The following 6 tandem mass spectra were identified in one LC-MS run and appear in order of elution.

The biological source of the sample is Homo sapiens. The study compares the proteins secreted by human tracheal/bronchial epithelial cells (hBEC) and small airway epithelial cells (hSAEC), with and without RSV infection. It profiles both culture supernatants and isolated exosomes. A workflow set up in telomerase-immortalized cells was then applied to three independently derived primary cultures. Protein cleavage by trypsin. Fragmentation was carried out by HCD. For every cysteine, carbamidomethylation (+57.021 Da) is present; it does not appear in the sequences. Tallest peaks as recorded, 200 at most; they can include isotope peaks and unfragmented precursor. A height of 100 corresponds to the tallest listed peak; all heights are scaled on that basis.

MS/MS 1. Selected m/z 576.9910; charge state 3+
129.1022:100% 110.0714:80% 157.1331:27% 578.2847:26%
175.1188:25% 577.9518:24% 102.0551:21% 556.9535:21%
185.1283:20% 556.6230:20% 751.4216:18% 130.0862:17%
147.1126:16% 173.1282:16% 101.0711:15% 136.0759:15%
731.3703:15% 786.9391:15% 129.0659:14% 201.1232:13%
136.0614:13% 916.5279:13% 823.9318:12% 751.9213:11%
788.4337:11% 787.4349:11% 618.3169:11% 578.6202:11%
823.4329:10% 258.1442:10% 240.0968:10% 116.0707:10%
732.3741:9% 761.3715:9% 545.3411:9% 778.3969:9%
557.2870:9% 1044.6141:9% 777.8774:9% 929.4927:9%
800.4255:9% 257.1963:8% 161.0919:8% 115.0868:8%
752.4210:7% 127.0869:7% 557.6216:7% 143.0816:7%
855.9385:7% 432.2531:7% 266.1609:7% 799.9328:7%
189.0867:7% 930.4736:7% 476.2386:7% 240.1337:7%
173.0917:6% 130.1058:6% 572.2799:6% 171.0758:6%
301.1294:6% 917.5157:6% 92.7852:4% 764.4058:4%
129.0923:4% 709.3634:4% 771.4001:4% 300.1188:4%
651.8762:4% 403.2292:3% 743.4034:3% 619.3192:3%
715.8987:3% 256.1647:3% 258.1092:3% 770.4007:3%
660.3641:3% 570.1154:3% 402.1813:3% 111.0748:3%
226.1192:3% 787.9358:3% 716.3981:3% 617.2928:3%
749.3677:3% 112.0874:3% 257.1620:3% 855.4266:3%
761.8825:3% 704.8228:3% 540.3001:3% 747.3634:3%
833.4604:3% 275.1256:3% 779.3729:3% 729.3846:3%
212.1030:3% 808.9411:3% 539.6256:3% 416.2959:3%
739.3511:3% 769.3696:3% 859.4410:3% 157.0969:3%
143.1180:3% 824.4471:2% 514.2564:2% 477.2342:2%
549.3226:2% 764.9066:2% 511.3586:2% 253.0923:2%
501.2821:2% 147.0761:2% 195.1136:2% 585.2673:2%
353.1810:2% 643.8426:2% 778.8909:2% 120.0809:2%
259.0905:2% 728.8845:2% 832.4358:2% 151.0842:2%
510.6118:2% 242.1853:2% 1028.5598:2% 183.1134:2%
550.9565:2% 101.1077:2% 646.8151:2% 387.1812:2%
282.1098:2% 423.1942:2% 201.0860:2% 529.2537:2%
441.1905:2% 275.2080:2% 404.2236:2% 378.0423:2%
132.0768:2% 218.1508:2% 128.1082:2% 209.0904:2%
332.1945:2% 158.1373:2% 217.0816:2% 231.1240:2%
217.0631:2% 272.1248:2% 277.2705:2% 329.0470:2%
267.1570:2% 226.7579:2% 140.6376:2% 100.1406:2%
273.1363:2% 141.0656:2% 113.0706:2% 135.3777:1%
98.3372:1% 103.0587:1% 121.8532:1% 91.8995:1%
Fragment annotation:
ion	m/z
Imm-Q	101.0711
Imm-K	101.1077
Imm-E	102.0551
Imm-E isotope	103.0587
Imm-R-NH3	112.0874
a1	129.1022
a1 isotope	130.1058
b1	157.0969
y1	175.1188
int. AAE	272.1248
y3	416.2959
y12 3+	501.2821
y4	545.3411
y5	660.3641
y11 2+	715.8987
y11 2+ isotope	716.3981
y12 2+	751.4216
y12 2+ isotope	751.9213
y12 2+ 2nd isotope	752.4210
y6-NH3	771.4001
y13 2+	786.9391
y13 2+ isotope	787.4349
y13 2+ 2nd isotope	787.9358
y6	788.4337
y7	916.5279
y8	1044.6141
Peptide: [Carbamyl]-IAAEEKKKQDELKR
Match probability: 99%
Calculated monoisotopic mass: 1727.9530 Da; Taxon: Homo sapiens

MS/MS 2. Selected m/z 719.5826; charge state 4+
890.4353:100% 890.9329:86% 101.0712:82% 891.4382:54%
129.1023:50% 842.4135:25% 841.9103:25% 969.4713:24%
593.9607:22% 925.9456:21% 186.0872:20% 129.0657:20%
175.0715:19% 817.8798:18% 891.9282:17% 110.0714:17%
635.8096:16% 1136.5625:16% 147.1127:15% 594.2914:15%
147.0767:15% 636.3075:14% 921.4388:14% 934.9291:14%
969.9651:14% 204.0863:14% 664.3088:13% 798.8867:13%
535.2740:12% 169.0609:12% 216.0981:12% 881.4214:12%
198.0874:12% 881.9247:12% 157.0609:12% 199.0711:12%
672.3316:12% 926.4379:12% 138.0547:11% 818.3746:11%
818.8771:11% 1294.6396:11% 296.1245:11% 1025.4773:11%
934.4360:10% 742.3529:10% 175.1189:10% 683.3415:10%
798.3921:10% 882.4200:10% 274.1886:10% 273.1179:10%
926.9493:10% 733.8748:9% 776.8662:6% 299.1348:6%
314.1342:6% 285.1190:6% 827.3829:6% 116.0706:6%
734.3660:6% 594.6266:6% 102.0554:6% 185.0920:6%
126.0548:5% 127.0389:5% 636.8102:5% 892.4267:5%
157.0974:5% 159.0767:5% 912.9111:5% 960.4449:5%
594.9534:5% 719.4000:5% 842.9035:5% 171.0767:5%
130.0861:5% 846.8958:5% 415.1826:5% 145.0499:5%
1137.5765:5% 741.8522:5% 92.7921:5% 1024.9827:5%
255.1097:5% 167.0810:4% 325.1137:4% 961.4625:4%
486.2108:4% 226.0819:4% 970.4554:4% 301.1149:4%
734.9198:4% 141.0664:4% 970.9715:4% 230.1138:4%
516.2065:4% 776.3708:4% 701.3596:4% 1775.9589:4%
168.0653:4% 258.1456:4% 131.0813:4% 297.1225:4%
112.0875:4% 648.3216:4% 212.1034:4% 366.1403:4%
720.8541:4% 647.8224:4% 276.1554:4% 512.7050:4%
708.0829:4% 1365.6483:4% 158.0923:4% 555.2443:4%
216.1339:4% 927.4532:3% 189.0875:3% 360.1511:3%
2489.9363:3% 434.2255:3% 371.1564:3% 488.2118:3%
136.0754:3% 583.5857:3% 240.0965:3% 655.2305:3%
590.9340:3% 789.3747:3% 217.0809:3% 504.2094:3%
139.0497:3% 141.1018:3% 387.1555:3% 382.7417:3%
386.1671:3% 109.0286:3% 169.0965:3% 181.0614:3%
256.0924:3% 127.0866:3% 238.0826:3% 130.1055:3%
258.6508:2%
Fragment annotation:
ion	m/z
Imm-Q	101.0712
Imm-E	102.0554
y1-H2O	129.1023
y1-NH3	130.0861
y1-H2O isotope	130.1055
a2	147.0767
y1	147.1127
b2-H2O	157.0609
b2	175.0715
int. ASA-H2O	212.1034
int. ASA	230.1138
int. SQG-H2O	255.1097
y2-H2O	258.1456
int. SQG	273.1179
y2	276.1554
b3-H2O	285.1190
int. PSE-H2O	296.1245
int. PSE	314.1342
b4	360.1511
int. PSET	415.1826
y4	434.2255
b6-H2O	516.2065
y5	535.2740
y17 3+	593.9607
y17 3+ isotope	594.2914
y17 3+ 2nd isotope	594.6266
y12 2+	647.8224
y12 2+ isotope	648.3216
y6	664.3088
y13 2+	683.3415
y14 2+	733.8748
y15-H2O 2+	789.3747
y15 2+	798.3921
y15 2+ isotope	798.8867
y16 2+	841.9103
y16 2+ isotope	842.4135
y17-H2O 2+	881.4214
y17-H2O 2+ isotope	881.9247
y17-H2O 2+ 2nd isotope	882.4200
y17 2+	890.4353
y17 2+ isotope	890.9329
y17 2+ 2nd isotope	891.4382
y8	921.4388
y18 2+	925.9456
y19-H2O 2+	960.4449
y19 2+	969.4713
y19 2+ isotope	969.9651
y20-NH3 2+	1024.9827
y20-NH3 2+ isotope	1025.4773
y10	1136.5625
y12	1294.6396
Peptide: SSQGSSSSTQSAPSETASASKEKETSAEK via the M+1 peak
Match probability: 90%
Calculated monoisotopic mass: 2873.3010 Da; Taxon: Homo sapiens

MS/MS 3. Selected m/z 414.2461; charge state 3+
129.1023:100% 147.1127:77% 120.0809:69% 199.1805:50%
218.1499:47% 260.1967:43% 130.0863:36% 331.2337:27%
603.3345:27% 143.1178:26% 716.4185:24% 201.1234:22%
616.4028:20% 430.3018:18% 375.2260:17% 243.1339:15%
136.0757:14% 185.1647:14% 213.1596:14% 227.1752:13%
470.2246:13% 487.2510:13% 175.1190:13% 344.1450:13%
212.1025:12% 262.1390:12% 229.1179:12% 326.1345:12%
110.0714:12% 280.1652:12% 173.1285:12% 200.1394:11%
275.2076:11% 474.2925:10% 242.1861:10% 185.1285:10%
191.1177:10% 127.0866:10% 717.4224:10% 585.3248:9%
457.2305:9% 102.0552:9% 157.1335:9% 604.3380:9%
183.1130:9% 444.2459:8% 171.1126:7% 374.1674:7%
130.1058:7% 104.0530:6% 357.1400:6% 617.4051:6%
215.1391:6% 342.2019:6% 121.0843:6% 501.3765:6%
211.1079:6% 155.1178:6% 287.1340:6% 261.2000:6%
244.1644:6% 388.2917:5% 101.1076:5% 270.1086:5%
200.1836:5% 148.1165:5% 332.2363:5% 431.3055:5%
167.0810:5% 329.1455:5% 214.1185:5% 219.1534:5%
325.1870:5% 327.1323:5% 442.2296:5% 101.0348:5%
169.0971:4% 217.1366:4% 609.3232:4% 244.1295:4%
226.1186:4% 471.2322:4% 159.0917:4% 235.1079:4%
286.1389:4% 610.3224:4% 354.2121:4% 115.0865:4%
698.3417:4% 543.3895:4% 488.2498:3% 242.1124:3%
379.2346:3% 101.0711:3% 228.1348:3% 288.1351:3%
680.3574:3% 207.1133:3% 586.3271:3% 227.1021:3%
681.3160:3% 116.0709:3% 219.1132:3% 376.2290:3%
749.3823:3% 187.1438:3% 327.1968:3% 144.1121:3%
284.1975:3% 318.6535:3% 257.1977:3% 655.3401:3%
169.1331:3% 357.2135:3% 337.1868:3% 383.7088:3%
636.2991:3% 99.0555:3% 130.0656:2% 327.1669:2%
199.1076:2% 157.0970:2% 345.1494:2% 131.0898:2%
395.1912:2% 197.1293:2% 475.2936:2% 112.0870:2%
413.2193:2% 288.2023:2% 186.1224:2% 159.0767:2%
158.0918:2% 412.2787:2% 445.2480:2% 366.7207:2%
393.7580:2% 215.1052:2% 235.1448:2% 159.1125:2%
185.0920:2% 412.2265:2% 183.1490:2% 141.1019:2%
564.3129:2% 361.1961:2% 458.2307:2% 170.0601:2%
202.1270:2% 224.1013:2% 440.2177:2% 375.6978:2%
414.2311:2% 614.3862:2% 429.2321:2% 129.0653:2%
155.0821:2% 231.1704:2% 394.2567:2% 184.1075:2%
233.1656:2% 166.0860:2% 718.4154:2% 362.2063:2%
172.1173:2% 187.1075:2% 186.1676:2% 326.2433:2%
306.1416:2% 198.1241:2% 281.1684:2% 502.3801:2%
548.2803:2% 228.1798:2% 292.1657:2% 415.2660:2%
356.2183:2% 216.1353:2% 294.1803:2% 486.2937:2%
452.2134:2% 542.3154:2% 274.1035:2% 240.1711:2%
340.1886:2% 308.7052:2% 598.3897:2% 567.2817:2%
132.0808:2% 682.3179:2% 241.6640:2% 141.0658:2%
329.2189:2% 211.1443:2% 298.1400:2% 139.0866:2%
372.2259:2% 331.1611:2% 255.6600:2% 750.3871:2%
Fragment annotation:
ion	m/z
Imm-K	101.1076
a1	129.1023
y1-NH3	130.0863
a1 isotope	130.1058
y1-NH3 isotope	131.0898
y1	147.1127
y1 isotope	148.1165
b1	157.0970
y2-H2O	200.1394
y2-NH3	201.1234
y2-NH3 isotope	202.1270
a2	216.1353
y2	218.1499
y2 isotope	219.1534
b2-H2O	226.1186
b2	244.1295
int. VIA	284.1975
int. PNI	325.1870
int. IVI	326.2433
int. DPN	327.1323
y6 2+	329.2189
int. SKD	331.1611
y3	331.2337
y3 isotope	332.2363
b3-H2O	354.2121
b3	372.2259
y4	430.3018
y4 isotope	431.3055
b4-NH3	470.2246
b4-NH3 isotope	471.2322
b4	487.2510
b4 isotope	488.2498
y5	543.3895
b5-NH3	567.2817
b6-NH3	681.3160
b6-NH3 isotope	682.3179
b6	698.3417
Peptide: [Carbamyl]-LSKDPNIVIAK
Match probability: 99%
Calculated monoisotopic mass: 1239.7187 Da; Taxon: Homo sapiens

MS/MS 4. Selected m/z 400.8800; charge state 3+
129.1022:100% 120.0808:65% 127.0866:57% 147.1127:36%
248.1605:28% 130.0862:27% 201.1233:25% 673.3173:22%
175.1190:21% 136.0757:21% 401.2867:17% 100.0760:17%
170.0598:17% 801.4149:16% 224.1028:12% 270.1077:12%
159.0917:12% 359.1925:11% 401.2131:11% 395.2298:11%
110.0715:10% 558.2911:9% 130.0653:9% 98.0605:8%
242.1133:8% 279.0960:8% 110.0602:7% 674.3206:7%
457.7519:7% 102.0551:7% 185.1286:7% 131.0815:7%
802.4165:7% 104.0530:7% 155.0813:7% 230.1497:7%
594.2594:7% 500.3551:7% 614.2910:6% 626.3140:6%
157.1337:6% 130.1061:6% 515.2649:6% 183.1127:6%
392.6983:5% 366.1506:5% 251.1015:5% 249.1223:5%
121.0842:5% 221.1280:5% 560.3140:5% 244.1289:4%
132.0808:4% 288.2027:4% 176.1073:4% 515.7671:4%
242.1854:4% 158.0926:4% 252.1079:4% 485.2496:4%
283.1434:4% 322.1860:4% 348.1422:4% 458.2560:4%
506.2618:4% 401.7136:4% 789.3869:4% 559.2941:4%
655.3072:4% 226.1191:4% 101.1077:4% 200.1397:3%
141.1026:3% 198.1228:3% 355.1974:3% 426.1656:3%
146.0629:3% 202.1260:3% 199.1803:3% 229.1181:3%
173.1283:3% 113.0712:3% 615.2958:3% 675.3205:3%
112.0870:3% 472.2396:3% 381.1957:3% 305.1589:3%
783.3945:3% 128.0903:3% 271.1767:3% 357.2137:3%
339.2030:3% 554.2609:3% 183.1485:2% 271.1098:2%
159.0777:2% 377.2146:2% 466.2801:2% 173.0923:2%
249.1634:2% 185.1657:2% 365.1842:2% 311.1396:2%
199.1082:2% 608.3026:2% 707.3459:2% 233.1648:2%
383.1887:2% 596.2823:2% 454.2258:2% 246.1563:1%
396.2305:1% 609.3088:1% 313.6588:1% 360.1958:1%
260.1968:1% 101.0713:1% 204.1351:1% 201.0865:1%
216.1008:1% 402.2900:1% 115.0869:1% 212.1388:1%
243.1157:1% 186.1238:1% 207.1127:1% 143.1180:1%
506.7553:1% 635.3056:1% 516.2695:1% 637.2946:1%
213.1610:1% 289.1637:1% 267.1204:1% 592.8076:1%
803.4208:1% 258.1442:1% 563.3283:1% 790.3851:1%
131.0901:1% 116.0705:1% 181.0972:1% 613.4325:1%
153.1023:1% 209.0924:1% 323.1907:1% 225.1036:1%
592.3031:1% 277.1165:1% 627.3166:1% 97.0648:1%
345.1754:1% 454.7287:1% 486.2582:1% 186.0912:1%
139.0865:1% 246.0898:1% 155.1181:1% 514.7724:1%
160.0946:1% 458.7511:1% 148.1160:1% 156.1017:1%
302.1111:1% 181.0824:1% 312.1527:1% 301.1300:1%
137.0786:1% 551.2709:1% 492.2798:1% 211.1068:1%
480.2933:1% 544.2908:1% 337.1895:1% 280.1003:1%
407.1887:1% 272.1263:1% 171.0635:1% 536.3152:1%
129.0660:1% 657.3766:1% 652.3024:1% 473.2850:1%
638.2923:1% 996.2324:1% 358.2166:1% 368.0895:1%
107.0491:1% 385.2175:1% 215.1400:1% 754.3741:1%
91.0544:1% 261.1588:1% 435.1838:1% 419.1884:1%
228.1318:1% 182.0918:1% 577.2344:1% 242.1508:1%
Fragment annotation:
ion	m/z
Imm-K	101.1077
y2-NH3 2+	116.0705
Imm-F	120.0808
Imm-F isotope	121.0842
y1-H2O	129.1022
y1-NH3	130.0862
y1-H2O isotope	130.1061
y1-NH3 isotope	131.0901
Imm-Y	136.0757
Imm-Y isotope	137.0786
y1	147.1127
y1 isotope	148.1160
y2-H2O	230.1497
y2	248.1605
y2 isotope	249.1634
b2-NH3	270.1077
b2-NH3 isotope	271.1098
b5-NH3 2+	313.6588
int. DLK	357.2137
int. DLK isotope	358.2166
y3-H2O	377.2146
b3-NH3	383.1887
y6-NH3 2+	392.6983
y3	395.2298
y3 isotope	396.2305
int. KDY	407.1887
int. DYF	426.1656
y7 2+	457.7519
y7 2+ isotope	458.2560
int. DLKD	472.2396
y8-H2O 2+	506.2618
y8-NH3 2+	506.7553
y8 2+	515.2649
y8 2+ isotope	515.7671
y8 2+ 2nd isotope	516.2695
int. KDYF	554.2609
y4	558.2911
y4 isotope	559.2941
b5-NH3	626.3140
b5-NH3 isotope	627.3166
y5-H2O	655.3072
y5	673.3173
y5 isotope	674.3206
y5 2nd isotope	675.3205
y6	801.4149
y6 isotope	802.4165
y6 2nd isotope	803.4208
Peptide: [Carbamyl]-KDLKDYFTK
Match probability: 99%
Calculated monoisotopic mass: 1199.6186 Da; Taxon: Homo sapiens

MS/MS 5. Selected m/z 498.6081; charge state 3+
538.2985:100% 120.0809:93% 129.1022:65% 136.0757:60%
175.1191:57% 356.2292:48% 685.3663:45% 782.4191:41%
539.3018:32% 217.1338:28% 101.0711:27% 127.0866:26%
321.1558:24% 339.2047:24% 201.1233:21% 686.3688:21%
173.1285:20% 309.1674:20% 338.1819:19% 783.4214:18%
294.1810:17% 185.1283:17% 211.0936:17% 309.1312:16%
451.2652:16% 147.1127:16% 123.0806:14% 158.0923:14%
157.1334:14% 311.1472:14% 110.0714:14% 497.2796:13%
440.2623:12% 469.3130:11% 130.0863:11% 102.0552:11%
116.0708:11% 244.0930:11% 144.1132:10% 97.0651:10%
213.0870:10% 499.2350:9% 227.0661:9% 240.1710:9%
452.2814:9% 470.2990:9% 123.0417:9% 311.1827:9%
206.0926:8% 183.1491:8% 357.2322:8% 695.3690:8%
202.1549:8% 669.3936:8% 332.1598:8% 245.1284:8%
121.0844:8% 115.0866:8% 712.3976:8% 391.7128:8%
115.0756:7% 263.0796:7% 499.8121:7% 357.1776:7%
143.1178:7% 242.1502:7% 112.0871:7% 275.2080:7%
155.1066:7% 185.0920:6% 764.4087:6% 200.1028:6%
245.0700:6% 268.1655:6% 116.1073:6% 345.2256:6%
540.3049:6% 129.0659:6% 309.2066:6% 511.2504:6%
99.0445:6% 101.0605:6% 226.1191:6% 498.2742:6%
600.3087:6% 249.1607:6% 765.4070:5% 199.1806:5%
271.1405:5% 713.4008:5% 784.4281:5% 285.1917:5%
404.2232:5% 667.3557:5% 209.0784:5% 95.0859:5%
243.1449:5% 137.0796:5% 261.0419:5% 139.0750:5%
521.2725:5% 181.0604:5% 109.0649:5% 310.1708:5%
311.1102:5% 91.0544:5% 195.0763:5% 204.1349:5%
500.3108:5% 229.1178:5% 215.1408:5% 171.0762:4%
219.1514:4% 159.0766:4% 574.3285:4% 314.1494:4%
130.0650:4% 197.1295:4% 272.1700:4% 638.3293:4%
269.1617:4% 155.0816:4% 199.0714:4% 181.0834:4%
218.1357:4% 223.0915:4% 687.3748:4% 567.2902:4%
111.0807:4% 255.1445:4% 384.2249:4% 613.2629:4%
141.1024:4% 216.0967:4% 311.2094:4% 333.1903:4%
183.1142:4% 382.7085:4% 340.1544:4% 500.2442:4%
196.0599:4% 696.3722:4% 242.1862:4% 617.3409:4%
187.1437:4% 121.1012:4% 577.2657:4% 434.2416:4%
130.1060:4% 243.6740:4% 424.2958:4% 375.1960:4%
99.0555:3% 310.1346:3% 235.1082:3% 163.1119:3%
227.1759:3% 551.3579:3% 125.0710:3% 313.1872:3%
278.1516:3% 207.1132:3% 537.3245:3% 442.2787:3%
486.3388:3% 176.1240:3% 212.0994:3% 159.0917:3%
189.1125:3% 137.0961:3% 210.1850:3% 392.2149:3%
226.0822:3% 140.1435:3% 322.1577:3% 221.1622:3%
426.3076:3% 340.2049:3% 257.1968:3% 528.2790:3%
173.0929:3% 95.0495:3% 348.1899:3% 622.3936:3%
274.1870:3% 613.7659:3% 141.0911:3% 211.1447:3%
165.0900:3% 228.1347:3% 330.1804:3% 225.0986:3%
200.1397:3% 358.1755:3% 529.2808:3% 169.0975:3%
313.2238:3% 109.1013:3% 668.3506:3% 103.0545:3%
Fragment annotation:
ion	m/z
Imm-Q	101.0711
Imm-R-NH3	112.0871
Imm-F	120.0809
Imm-F isotope	121.0844
a1	129.1022
a1 isotope	130.1060
Imm-Y	136.0757
Imm-Y isotope	137.0796
y1-NH3	158.0923
int. SL-CO	173.1285
y1	175.1191
y1 isotope	176.1240
int. SL-H2O	183.1142
int. DP-CO	185.0920
a2	200.1397
int. SL	201.1233
int. FS-CO	207.1132
int. DP	213.0870
int. QD-CO	216.0967
int. PF-CO	217.1338
int. PF-CO isotope	218.1357
b2	228.1347
int. FS	235.1082
int. LQ	242.1502
int. KL	242.1862
int. QD	244.0930
int. PF	245.1284
int. AKL	313.2238
int. PFS-H2O	314.1494
y2-NH3	321.1558
y2-NH3 isotope	322.1577
int. PFS	332.1598
y2	338.1819
b3-NH3	339.2047
b3-NH3 isotope	340.2049
b6-NH3 2+	348.1899
b3	356.2292
int. LQD	357.1776
b3 isotope	357.2322
y6-H2O 2+	382.7085
y6 2+	391.7128
y6 2+ isotope	392.2149
y3-NH3	434.2416
y3	451.2652
b4-NH3	452.2814
b4	469.3130
y4-NH3	521.2725
y4	538.2985
y4 isotope	539.3018
y4 2nd isotope	540.3049
y5-H2O	667.3557
y5	685.3663
y5 isotope	686.3688
y5 2nd isotope	687.3748
b6-NH3	695.3690
b6-NH3 isotope	696.3722
b6	712.3976
b6 isotope	713.4008
y6-H2O	764.4087
y6-H2O isotope	765.4070
y6	782.4191
y6 isotope	783.4214
y6 2nd isotope	784.4281
Peptide: [Carbamyl]-LAKLQDPFSLYR
Match probability: 98%
Calculated monoisotopic mass: 1492.8038 Da; Taxon: Homo sapiens

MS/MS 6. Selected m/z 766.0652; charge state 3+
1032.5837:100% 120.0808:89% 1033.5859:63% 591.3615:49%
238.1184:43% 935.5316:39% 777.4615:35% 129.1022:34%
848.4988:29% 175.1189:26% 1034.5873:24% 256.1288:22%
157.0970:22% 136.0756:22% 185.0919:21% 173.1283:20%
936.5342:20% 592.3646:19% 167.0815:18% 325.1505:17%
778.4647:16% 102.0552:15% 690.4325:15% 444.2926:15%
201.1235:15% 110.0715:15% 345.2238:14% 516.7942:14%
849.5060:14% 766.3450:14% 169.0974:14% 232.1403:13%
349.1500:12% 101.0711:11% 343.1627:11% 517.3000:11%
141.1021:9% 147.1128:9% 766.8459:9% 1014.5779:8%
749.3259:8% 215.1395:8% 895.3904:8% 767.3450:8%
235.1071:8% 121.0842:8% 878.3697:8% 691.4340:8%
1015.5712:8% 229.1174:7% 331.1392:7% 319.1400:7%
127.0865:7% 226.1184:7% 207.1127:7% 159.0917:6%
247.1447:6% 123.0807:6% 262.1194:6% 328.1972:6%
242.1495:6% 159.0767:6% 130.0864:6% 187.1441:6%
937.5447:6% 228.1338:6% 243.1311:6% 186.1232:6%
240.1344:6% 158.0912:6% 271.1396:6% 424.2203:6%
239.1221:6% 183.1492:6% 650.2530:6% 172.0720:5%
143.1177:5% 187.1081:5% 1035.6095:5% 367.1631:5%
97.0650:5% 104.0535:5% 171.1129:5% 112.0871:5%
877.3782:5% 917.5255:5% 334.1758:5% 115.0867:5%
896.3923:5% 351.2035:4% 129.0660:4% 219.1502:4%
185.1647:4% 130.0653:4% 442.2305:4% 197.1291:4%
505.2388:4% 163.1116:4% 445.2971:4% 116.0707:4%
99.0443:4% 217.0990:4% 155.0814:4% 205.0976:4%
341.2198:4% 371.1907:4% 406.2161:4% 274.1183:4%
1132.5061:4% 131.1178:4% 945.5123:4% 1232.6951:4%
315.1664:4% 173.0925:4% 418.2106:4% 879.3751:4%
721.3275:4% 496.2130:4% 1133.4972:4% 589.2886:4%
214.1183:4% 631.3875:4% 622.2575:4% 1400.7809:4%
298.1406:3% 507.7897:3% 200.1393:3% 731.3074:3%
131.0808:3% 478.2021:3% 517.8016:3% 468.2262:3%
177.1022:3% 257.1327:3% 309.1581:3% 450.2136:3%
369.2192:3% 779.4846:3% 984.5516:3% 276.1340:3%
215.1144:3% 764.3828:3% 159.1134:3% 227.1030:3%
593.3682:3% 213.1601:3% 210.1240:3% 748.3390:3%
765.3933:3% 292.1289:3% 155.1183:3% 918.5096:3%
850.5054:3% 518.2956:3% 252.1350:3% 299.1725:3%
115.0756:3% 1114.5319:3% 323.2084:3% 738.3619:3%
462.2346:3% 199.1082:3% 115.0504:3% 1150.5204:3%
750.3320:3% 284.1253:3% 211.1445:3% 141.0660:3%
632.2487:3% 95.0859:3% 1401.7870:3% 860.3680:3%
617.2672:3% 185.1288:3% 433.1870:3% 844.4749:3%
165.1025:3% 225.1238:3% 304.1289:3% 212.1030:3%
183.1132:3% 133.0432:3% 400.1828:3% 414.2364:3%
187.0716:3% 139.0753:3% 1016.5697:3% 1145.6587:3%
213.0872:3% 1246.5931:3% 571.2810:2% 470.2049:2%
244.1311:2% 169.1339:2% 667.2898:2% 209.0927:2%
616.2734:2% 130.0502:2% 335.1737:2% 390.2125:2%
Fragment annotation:
ion	m/z
Imm-E	102.0552
Imm-R-NH3	112.0871
b2	115.0504
Imm-F	120.0808
Imm-F isotope	121.0842
int. AS-CO	131.0808
int. AS-H2O	141.0660
int. PA-CO	141.1021
int. LG-CO	143.1177
int. PS-CO	157.0970
y1-NH3	158.0912
int. AS	159.0767
int. SV-CO	159.1134
int. PS-H2O	167.0815
int. PA	169.0974
int. LG	171.1129
int. GN	172.0720
int. SL-CO	173.1283
y1	175.1189
int. GF-CO	177.1022
int. SL-H2O	183.1132
int. LP-CO	183.1492
int. PS	185.0919
int. VL-CO	185.1647
int. NV-CO	186.1232
int. SV	187.1081
int. EP-CO	199.1082
int. SL	201.1235
int. GF	205.0976
int. FS-CO	207.1127
int. EP-H2O	209.0927
int. LP	211.1445
int. VL	213.1601
int. NV	214.1183
y2-NH3	215.1144
int. FS-H2O	217.0990
int. VF-CO	219.1502
int. EP	227.1030
int. VE	229.1174
y2	232.1403
int. FS	235.1071
int. PAS-H2O	238.1184
int. PAS-H2O isotope	239.1221
int. VF	247.1447
int. PAS	256.1288
int. PAS isotope	257.1327
b3	262.1194
int. GNV	271.1396
int. GFS-H2O	274.1183
int. GFS	292.1289
int. EPA	298.1406
int. FGN	319.1400
int. NVE-H2O	325.1505
y3-NH3	328.1972
b4-H2O	331.1392
int. SVF	334.1758
int. NVE	343.1627
y3	345.2238
b4	349.1500
int. GNVE	400.1828
int. FGNV	418.2106
int. PSASV	442.2305
y4	444.2926
y4 isotope	445.2971
y10-H2O 2+	507.7897
y10 2+	516.7942
y10 2+ isotope	517.3000
y10 2+ 2nd isotope	517.8016
y5	591.3615
y5 isotope	592.3646
y5 2nd isotope	593.3682
b7-NH3	650.2530
b7	667.2898
y6	690.4325
y6 isotope	691.4340
b8-H2O	748.3390
b8-NH3	749.3259
b8-NH3 isotope	750.3320
y7	777.4615
y7 isotope	778.4647
y8	848.4988
y8 isotope	849.5060
y8 2nd isotope	850.5054
b9-H2O	877.3782
b9-NH3	878.3697
b9-NH3 isotope	879.3751
b9	895.3904
b9 isotope	896.3923
y9-H2O	917.5255
y9-NH3	918.5096
y9	935.5316
y9 isotope	936.5342
y9 2nd isotope	937.5447
y10-H2O	1014.5779
y10	1032.5837
y10 isotope	1033.5859
y10 2nd isotope	1034.5873
b12-H2O	1132.5061
y11	1145.6587
b12	1150.5204
y12	1232.6951
y14	1400.7809
y14 isotope	1401.7870
Peptide: GGFSFGNVEPASLPSASVFVLGR via the M+1 peak
Match probability: 90%
Calculated monoisotopic mass: 2294.1695 Da; Taxon: Homo sapiens